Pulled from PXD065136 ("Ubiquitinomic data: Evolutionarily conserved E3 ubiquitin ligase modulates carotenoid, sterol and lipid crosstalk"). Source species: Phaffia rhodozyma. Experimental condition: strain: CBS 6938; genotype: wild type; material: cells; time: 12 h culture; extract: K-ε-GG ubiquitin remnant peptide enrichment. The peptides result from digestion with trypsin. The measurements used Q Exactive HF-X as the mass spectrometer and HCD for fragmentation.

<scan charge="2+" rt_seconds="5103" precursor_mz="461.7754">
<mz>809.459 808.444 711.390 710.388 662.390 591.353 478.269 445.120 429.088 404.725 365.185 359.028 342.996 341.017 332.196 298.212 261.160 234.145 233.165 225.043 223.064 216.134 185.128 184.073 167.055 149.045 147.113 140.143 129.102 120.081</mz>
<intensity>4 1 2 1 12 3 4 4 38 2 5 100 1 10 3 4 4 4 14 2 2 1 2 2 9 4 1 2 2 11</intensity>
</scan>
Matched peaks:
y1 +K	147.11
y2 +S	234.15
y3 +M	365.19
y4 +L	478.27
y5 +L	591.35
y6 +A	662.39
y7 +F	809.46
b2 +LF	261.16
b3 +A	332.20
y1-H2O	129.10
y2-H2O	216.13
a2	233.17
int(ALL)	298.21
immonium F	120.08
Best candidate: LFALLMSK - 99%
Modifications: none
Calculated monoisotopic mass: 921.5358 Da
Explained intensity: 28%
Protein match: Endoplasmic reticulum protein EP58, contains filamin rod domain and KDEL motif (A0A0F7SFS6)